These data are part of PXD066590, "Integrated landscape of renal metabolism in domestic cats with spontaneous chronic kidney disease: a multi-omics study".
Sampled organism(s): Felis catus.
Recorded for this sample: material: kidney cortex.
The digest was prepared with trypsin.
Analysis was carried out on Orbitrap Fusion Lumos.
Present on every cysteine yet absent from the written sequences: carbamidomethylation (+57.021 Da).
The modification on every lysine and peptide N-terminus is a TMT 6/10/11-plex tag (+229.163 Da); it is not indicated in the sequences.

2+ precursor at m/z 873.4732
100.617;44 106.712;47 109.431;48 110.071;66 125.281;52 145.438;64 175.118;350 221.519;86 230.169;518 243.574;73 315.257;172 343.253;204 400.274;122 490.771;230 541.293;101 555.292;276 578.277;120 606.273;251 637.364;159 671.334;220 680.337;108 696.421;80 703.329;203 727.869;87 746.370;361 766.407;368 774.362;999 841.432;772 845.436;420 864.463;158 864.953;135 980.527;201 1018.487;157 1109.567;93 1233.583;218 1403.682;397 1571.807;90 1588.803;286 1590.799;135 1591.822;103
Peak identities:
y1 +R 175.118
y5 637.364
y6 +E 766.407
y8 +HD 1018.487
y10 +TN 1233.583
y12 +GI 1403.682
b1 +I 343.253
b2 +G 400.274
b7 980.527
b7(2+) 490.771
b8 +E 1109.567
b8(2+) 555.292
b10(2+) +YS 680.337
b12 +LV 1571.807
b10-H2O(2+) 671.334
b11-H2O(2+) 727.869
a1 315.257
p-H2O(2+) 864.463
p-NH3(2+) 864.953
immonium H 110.071
cleaved tag 230.169
Rank 1: IGITNHDEYSLVR
Confidence in the match: 99%
Calculated mass: 1744.9311 Da | Intensity explained: 50% | Organism: Felis catus